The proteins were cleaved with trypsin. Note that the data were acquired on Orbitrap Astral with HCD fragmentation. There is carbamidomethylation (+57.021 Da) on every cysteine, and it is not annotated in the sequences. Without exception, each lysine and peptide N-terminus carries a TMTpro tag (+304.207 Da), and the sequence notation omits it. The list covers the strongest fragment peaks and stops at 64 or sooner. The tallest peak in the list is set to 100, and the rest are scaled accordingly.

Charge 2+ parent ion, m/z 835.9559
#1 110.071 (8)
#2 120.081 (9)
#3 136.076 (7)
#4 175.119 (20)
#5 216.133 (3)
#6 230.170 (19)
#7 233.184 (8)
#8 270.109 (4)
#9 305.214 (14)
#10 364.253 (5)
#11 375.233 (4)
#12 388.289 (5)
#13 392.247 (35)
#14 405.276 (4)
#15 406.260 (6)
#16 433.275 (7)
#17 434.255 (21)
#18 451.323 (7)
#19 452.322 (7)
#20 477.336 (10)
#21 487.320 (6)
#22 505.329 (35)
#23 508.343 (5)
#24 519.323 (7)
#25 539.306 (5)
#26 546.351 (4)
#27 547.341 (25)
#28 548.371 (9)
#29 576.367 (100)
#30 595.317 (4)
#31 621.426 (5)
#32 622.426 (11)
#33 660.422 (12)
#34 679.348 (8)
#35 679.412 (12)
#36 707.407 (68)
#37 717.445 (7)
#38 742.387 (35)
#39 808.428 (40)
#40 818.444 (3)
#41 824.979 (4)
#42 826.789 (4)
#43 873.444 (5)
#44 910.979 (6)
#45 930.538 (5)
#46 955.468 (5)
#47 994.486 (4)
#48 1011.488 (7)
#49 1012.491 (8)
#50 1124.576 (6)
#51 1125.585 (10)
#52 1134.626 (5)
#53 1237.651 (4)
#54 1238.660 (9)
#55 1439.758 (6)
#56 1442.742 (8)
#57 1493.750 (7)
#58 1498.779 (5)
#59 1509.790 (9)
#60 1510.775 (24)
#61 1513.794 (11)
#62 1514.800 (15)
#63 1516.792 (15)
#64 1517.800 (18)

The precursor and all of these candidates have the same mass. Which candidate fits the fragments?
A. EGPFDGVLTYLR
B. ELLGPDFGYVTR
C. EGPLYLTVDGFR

B, which is ELLGPDFGYVTR. The b and y ions that match come to 3 for A, 11 for B and 3 for C.

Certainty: 99%
Marked peaks: 175.119 is y1; 375.233 is y3; 595.317 is y5; 742.387 is y6; 1011.488 is y9; 1124.576 is y10; 1237.651 is y11; 434.255 is b1; 547.341 is b2; 660.422 is b3; 717.445 is b4; 406.260 is a1; 270.109 is int. GPD; 120.081 is imm(F); 136.076 is imm(Y); 305.214 is cleaved tag; 1012.491 is y9 isotope